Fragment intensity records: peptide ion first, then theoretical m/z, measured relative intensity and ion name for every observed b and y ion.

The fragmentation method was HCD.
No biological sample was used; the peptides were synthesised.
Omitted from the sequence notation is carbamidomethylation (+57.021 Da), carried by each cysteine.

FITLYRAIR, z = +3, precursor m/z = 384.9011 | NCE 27
175.119 : 4% (y1)
258.174 : 1% (y4²⁺)
261.160 : 2% (b2)
288.203 : 1% (y2)
339.706 : 2% (y5²⁺)
359.240 : 1% (y3)
362.207 : 1% (b3)
396.248 : 4% (y6²⁺)
446.772 : 100% (y7²⁺)
503.314 : 28% (y8²⁺)
678.405 : 1% (y5)

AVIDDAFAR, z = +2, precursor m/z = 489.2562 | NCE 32
171.113 : 42% (b2)
175.119 : 9% (y1)
246.156 : 4% (y2)
284.197 : 2% (b3)
290.148 : 1% (y5²⁺)
393.224 : 8% (y3)
399.224 : 1% (b4)
404.203 : 2% (y7²⁺)
453.738 : 1% (y8²⁺)
464.262 : 39% (y4)
514.251 : 1% (b5)
579.289 : 51% (y5)
694.315 : 92% (y6)
807.400 : 100% (y7)
906.468 : 1% (y8)

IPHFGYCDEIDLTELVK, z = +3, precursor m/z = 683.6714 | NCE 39
147.113 : 40% (y1)
211.144 : 7% (b2)
246.181 : 41% (y2)
348.203 : 32% (b3)
359.265 : 37% (y3)
488.308 : 22% (y4)
495.271 : 12% (b4)
495.711 : 13% (b8²⁺)
552.293 : 14% (b5)
560.232 : 2% (b9²⁺)
589.356 : 52% (y5)
702.440 : 37% (y6)
715.356 : 31% (b6)
817.467 : 100% (y7)
875.387 : 10% (b7)
930.551 : 25% (y8)
990.414 : 36% (b8)
1059.593 : 3% (y9)
1119.456 : 53% (b9)
1174.620 : 2% (y10)
1347.567 : 3% (b11)

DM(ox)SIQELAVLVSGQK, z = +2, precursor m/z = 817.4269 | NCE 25
147.113 : 10% (y1)
263.070 : 35% (b2)
332.193 : 8% (y3)
350.102 : 24% (b3)
419.225 : 37% (y4)
463.186 : 13% (b4)
518.293 : 21% (y5)
591.244 : 6% (b5)
631.377 : 45% (y6)
720.287 : 15% (b6)
730.446 : 28% (y7)
759.913 : 5% (y14²⁺)
801.483 : 47% (y8)
833.371 : 11% (b7)
904.408 : 12% (b8)
914.567 : 37% (y9)
1003.477 : 16% (b9)
1043.609 : 39% (y10)
1116.561 : 9% (b10)
1171.668 : 100% (y11)
1215.629 : 5% (b11)
1284.752 : 16% (y12)
1371.784 : 26% (y13)

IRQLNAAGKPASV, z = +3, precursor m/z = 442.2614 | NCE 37
118.086 : 20% (y1)
199.629 : 5% (b3²⁺)
205.118 : 25% (y2)
270.192 : 25% (b2)
276.155 : 7% (y3)
313.193 : 8% (b5²⁺)
315.184 : 1% (y7²⁺)
348.711 : 8% (b6²⁺)
373.208 : 100% (y4)
384.230 : 3% (b7²⁺)
398.251 : 47% (b3)
501.303 : 5% (y5)
511.335 : 29% (b4)
525.314 : 1% (b10²⁺)
558.325 : 24% (y6)
606.346 : 1% (y12²⁺)
625.378 : 37% (b5)
629.362 : 10% (y7)
696.415 : 13% (b6)
700.399 : 3% (y8)
767.452 : 2% (b7)
824.474 : 8% (b8)
952.569 : 1% (b9)

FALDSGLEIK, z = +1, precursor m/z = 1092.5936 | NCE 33
147.113 : 12% (y1)
219.113 : 31% (b2)
260.197 : 35% (y2)
332.197 : 7% (b3)
389.239 : 28% (y3)
447.224 : 29% (b4)
502.324 : 25% (y4)
534.256 : 16% (b5)
559.345 : 45% (y5)
591.277 : 46% (b6)
646.377 : 100% (y6)
704.361 : 32% (b7)
761.404 : 36% (y7)
833.404 : 53% (b8)
874.488 : 24% (y8)
945.525 : 8% (y9)
946.488 : 11% (b9)

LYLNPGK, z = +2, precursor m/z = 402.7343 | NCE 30
147.113 : 6% (y1)
204.134 : 8% (y2)
277.155 : 12% (b2)
301.187 : 100% (y3)
415.230 : 16% (y4)
528.314 : 33% (y5)
691.377 : 27% (y6)

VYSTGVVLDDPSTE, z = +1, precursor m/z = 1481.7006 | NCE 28
148.060 : 1% (y1)
249.108 : 8% (y2)
263.139 : 6% (b2)
336.140 : 3% (y3)
350.171 : 4% (b3)
433.193 : 100% (y4)
451.219 : 2% (b4)
508.240 : 36% (b5)
548.220 : 25% (y5)
607.309 : 97% (b6)
663.247 : 6% (y6)
706.377 : 51% (b7)
776.331 : 39% (y7)
819.461 : 19% (b8)
875.399 : 37% (y8)
934.488 : 18% (b9)
974.468 : 3% (y9)
1031.489 : 18% (y10)
1049.515 : 32% (b10)
1132.537 : 5% (y11)
1146.568 : 2% (b11)
1219.569 : 6% (y12)
1233.600 : 2% (b12)
1334.647 : 2% (b13)

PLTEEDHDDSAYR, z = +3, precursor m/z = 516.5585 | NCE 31
175.119 : 8% (y1)
211.144 : 16% (b2)
312.192 : 3% (b3)
338.182 : 4% (y2)
411.685 : 5% (b7²⁺)
432.186 : 13% (y7²⁺)
489.699 : 9% (y8²⁺)
496.251 : 12% (y4)
554.221 : 12% (y9²⁺)
570.277 : 3% (b5)
618.742 : 13% (y10²⁺)
669.266 : 100% (y11²⁺)
685.304 : 8% (b6)
725.808 : 52% (y12²⁺)
726.305 : 53% (y6)
863.364 : 10% (y7)
978.391 : 6% (y8)

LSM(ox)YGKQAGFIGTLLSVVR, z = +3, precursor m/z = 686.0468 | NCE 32
175.119 : 14% (y1)
201.123 : 12% (b2)
274.187 : 4% (y2)
348.159 : 4% (b3)
373.256 : 5% (y3)
460.288 : 30% (y4)
476.731 : 5% (b9²⁺)
511.222 : 4% (b4)
550.266 : 7% (b10²⁺)
573.372 : 46% (y5)
606.808 : 5% (b11²⁺)
686.456 : 17% (y6)
787.504 : 18% (y7)
844.525 : 100% (y8)
928.509 : 6% (y17²⁺)
952.456 : 7% (b9)
957.609 : 17% (y9)
1099.524 : 26% (b10)

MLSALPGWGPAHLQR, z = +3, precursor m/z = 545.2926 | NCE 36
175.119 : 19% (y1)
245.132 : 25% (b2)
303.178 : 9% (y2)
332.164 : 10% (b3)
361.209 : 13% (y6²⁺)
389.720 : 20% (y7²⁺)
403.201 : 2% (b4)
416.262 : 14% (y3)
482.759 : 18% (y8²⁺)
511.270 : 21% (y9²⁺)
553.320 : 22% (y4)
559.796 : 100% (y10²⁺)
616.338 : 4% (y11²⁺)
624.358 : 11% (y5)
721.410 : 51% (y6)
778.432 : 89% (y7)
964.511 : 20% (y8)
1021.533 : 35% (y9)
1118.585 : 62% (y10)